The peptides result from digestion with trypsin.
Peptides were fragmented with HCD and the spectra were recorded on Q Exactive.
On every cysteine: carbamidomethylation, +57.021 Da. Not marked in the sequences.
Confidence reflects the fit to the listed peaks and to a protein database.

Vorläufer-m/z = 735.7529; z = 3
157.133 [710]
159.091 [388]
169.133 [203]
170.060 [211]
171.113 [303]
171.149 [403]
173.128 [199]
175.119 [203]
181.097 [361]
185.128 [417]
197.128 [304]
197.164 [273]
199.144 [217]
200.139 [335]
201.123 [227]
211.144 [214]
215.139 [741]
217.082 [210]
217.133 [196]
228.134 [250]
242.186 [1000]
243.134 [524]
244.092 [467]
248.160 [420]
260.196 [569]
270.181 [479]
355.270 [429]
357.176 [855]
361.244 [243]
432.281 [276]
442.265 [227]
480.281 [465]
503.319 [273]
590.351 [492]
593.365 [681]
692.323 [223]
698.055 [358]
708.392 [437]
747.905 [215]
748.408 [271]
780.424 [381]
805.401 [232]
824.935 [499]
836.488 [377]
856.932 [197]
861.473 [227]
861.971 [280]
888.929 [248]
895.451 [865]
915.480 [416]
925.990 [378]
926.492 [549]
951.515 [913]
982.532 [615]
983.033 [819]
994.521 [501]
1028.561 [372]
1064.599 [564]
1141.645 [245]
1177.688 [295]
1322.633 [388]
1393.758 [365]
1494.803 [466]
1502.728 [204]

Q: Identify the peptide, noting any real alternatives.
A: IKIENITSELIDKDIGYIK (high, 99%)

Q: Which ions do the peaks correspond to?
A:
b3-H2O(2+) 169.133
b2 242.186
y2 260.196
b3 355.270
IEN internal 357.176
y4 480.281
y5 593.365
y18(3+) 698.055
y6 708.392
y13(2+) 747.905
y13(2+) iso1 748.408
y7 836.488
y15(2+) 861.473
y15(2+) iso1 861.971
y16(2+) 925.990
y16(2+) iso1 926.492
y8 951.515
y17(2+) 982.532
y17(2+) iso1 983.033
b9 1028.561
y9 1064.599
b10 1141.645
y10 1177.688
y12 1393.758
y13 1494.803